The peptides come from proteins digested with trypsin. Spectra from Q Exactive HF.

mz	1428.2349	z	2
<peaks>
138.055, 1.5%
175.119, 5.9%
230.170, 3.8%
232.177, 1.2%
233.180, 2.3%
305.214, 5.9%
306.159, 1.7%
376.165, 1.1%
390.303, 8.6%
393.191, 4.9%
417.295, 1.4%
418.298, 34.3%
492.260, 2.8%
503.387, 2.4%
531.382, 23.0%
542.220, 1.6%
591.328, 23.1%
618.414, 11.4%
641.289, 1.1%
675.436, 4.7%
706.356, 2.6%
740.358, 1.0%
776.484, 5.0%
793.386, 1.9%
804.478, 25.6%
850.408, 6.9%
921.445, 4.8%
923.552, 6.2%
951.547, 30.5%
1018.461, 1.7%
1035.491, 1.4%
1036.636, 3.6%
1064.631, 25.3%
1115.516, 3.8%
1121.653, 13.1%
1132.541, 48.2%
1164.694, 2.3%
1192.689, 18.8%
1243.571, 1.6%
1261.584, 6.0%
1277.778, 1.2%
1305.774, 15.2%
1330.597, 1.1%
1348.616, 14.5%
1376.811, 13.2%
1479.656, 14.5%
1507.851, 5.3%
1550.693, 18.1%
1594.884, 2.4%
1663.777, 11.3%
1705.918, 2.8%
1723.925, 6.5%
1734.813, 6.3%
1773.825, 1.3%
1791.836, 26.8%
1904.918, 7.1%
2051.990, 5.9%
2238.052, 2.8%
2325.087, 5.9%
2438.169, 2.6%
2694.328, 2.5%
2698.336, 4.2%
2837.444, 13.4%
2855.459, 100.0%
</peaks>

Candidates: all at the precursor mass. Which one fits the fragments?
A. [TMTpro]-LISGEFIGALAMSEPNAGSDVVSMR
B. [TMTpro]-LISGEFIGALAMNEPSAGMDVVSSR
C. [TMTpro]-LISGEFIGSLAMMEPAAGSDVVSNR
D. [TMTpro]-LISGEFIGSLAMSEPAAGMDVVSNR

[TMTpro]-LISGEFIGALAMSEPNAGSDVVSMR, candidate A. Matched b and y ion counts: 37 for A, 27 for B, 16 for C and 16 for D.

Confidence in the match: 99%
Peak assignments: 2855.459: p; 1132.541: y_11; 418.298: b_1; 951.547: b_6; 1791.836: y_18; 804.478: b_5; 1064.631: b_7; 591.328: y_5; 531.382: b_2; 1192.689: b_9; 1550.693: y_15; 1305.774: b_10; 1479.656: y_14; 1348.616: y_13; 1376.811: b_11; 1121.653: b_8; 618.414: b_3; 1663.777: y_16; 390.303: a_1; 1904.918: y_19; 850.408: y_8; 1723.925: b_14; 1734.813: y_17; 923.552: a_6; 1261.584: y_12; 2051.990: y_20; 175.119: y_1; 305.214: cleaved tag; 2325.087: y_23; 1507.851: b_12; 776.484: a_5; 393.191: y_3; 921.445: y_9; 675.436: b_4; 1115.516: y_11-NH3; 1036.636: a_7; 2238.052: y_22; 492.260: y_4; 1705.918: b_14-H2O; 706.356: y_6; 2438.169: y_24; 503.387: a_2; 1594.884: b_13; 1164.694: a_9; 793.386: y_7; 306.159: y_2; 1018.461: y_10-NH3; 542.220: PNAGSD internal; 1243.571: y_12-H2O; 1035.491: y_10; 1773.825: y_18-H2O; 1277.778: a_10; 376.165: y_3-NH3; 1330.597: y_13-H2O